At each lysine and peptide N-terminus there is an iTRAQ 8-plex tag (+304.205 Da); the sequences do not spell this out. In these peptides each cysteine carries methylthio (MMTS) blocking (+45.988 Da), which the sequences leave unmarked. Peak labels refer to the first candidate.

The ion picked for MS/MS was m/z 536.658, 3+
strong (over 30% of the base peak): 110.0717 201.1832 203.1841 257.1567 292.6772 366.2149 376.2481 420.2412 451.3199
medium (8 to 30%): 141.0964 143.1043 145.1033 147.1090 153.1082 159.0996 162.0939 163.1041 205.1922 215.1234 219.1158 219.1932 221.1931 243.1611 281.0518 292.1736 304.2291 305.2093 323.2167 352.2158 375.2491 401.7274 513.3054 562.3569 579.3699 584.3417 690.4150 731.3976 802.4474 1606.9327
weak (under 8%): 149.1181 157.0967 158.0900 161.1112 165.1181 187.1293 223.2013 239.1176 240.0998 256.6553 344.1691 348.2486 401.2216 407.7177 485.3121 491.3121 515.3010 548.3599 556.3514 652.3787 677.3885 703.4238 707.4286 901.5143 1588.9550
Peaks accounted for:
110.0717,immonium H
257.1567,b2^2
292.6772,b3^2
305.2093,cleaved tag
348.2486,a1
366.2149,b4^2
376.2481,b1
401.7274,b5^2
451.3199,y1
485.3121,a2
513.3054,b2
556.3514,a3
579.3699,y2
584.3417,b3
690.4150,y3-NH3
707.4286,y3
802.4474,b5
901.5143,b6
Rank 1: AHAFAVQQK [high, 90%]
PTMs: only the fixed ones
Observed mass: 1606.952 Da
Stretches of unproven order: none

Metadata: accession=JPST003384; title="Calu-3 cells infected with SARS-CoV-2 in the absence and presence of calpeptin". Sample organism: Homo sapiens. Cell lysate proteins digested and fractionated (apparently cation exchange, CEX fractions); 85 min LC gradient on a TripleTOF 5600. The sample: strain: Calu-3; material: cells. Digestion enzyme: trypsin. The measurements were made on TripleTOF 5600.